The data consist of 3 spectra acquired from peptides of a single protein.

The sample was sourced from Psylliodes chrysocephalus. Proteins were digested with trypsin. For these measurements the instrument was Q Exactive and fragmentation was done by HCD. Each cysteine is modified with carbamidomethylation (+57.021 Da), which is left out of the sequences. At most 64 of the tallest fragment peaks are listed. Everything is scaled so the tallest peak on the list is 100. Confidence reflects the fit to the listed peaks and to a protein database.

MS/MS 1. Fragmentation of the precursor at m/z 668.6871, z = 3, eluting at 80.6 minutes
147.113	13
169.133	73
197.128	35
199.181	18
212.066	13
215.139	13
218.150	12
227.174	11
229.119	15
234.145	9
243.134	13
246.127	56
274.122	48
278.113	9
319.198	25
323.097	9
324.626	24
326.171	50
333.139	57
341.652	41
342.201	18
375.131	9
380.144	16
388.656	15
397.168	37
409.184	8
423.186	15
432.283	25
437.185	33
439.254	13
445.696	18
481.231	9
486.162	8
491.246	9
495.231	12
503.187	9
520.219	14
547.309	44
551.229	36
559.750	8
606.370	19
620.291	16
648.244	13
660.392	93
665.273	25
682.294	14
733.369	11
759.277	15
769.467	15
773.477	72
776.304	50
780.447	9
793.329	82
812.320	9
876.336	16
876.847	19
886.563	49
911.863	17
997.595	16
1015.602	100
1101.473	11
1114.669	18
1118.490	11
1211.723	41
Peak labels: y1 147.113; y2 218.150; y3 319.198; y4 432.283; y5 547.309; y6 660.392; y7 773.477; y8 886.563; y9 1015.602; y10 1114.669; y11 1211.723; y11++ 606.370; b2 274.122; b3 437.185; b4 551.229; b5 665.273; b6 793.329; b9 1118.490; y9-H2O 997.595; b5-NH3 648.244; b6-NH3 776.304; b9-NH3 1101.473; a2 246.127; internal PV-CO 169.133; internal PV 197.128; internal LL-CO 199.181; internal LT 215.139; internal LL 227.174; internal VE 229.119; internal EL 243.134; internal YN 278.113; internal PVE 326.171; internal VEL 342.201; internal PVEL 439.254; internal YNNQ 520.219
Suggested sequence: CIYNNQPVELLLDLTAK (0.99)

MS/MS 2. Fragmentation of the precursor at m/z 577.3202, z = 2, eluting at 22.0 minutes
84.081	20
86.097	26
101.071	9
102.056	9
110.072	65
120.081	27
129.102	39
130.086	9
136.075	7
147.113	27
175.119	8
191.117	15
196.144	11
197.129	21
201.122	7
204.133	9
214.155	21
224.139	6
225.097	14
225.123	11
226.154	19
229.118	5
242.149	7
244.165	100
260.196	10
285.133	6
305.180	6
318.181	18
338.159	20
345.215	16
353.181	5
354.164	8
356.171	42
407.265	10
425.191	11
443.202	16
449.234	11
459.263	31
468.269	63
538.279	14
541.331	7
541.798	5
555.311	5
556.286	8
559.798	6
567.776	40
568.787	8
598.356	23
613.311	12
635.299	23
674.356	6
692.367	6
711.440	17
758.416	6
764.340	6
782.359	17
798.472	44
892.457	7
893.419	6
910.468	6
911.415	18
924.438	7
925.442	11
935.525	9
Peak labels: y1 147.113; y2 244.165; y3 345.215; y5 541.331; y6 598.356; y7 711.440; y8 798.472; y9 935.525; y9++ 468.269; y10++ 541.798; b3 356.171; b4 443.202; b5 556.286; b6 613.311; y1-H2O 129.102; y1-NH3 130.086; y2-H2O 226.154; y9-H2O++ 459.263; b3-H2O 338.159; b4-H2O 425.191; b5-H2O 538.279; a2 191.117; internal PV 197.129; internal SI 201.122; internal HS 225.097; internal FH 285.133; imm(K-NH3) 84.081; imm(L/I) 86.097; imm(H) 110.072; imm(F) 120.081
Suggested sequence: AFHSIGPVTPK (0.99)

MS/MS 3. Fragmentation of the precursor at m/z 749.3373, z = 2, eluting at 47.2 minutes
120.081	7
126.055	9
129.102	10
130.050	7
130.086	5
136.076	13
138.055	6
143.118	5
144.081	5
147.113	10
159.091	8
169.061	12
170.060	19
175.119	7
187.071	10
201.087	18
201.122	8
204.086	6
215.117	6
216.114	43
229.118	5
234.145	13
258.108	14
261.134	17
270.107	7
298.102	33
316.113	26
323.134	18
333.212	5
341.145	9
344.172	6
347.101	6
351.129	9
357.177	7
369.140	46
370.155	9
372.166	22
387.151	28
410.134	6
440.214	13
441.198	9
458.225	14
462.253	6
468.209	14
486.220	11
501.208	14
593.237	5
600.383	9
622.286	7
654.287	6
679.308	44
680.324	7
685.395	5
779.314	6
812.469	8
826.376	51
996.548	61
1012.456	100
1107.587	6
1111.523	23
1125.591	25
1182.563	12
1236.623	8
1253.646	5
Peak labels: y1 147.113; y2 234.145; y3 333.212; y4 462.253; y5 622.286; y6 679.308; y7 826.376; y8 1012.456; y9 1111.523; y10 1182.563; b2 187.071; b3 316.113; b4 387.151; b5 486.220; y1-H2O 129.102; y1-NH3 130.086; b2-H2O 169.061; b3-H2O 298.102; b4-H2O 369.140; b5-H2O 468.209; b6-H2O 654.287; a5 458.225; internal EA 201.087; internal EV-CO 201.122; internal EV 229.118; internal GEA 258.108; internal GCE 347.101; internal GEAV 357.177; imm(F) 120.081; imm(W) 159.091
Suggested sequence: EGEAVWFGCEVSK (0.99)

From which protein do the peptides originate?
Bleomycin hydrolase (PSYICH_LOCUS9097, A0A9P0CQS6).

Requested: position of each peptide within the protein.
AFHSIGPVTPK (246-256), CIYNNQPVELLLDLTAK (303-319), EGEAVWFGCEVSK (323-335).

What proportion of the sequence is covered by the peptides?
Residues covered: 41; residues in the protein: 459; coverage: 9%.